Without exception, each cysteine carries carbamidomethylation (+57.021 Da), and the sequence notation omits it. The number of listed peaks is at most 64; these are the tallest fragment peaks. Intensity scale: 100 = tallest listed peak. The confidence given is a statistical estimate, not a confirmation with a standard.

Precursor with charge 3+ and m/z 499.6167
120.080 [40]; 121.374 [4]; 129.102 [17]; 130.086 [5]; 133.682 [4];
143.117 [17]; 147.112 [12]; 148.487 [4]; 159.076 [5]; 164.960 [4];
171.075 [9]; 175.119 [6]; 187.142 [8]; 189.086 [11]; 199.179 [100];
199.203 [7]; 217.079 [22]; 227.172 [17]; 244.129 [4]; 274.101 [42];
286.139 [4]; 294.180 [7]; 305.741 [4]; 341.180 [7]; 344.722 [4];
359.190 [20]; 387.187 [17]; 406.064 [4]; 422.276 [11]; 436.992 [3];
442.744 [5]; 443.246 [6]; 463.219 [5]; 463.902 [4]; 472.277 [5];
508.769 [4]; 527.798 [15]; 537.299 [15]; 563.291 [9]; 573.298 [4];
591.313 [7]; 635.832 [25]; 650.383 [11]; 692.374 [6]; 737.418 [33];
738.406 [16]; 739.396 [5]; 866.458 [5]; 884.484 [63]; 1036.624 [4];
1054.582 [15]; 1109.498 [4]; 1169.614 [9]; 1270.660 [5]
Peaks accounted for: a2 (199.179); y7 (884.484); int. TDG (274.101); imm. F (120.080); y6 (737.418); y11^2+ (635.832); int. TD (217.079); b2 (227.172); int. ITDG (387.187); y1-H2O (129.102); y9 (1054.582); y4 (537.299); y9^2+ (527.798); y1 (147.112); y3 (422.276); y5 (650.383); int. TD-CO (189.086); y10 (1169.614); y2 (294.180); b4 (443.246); y12^2+ (692.374); y11 (1270.660); y7^2+ (442.744); int. FSLD (463.219); y1-NH3 (130.086); int. DK (244.129); int. DGI (286.139)
Ranked matches:
1) IITDGIFSLDKFK, 0.99
Mods: none; Chemical formula: C71H113N15O20; Calculated monoisotopic mass: 1495.8286 Da; Precursor mass error: -0.2 ppm; Bonds covered: 11 of 12; Source protein: SWI/SNF chromatin remodeling complex subunit swsn-7 (swsn-7, Q09441); Location: 370-382; Protein's organism: Caenorhabditis elegans; Measured neutral mass: 1495.828 Da; Order not fixed by the main ion series: G5-I6

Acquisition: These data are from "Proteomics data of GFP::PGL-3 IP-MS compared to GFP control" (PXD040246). The biological source of the sample is Caenorhabditis elegans. Conditions of this sample: material: embryos; treatment: heat stress (26 °C); extract: GFP-Trap immunoprecipitation. The protease used was trypsin. Fragment spectra were generated by HCD and measured on Orbitrap Exploris 480.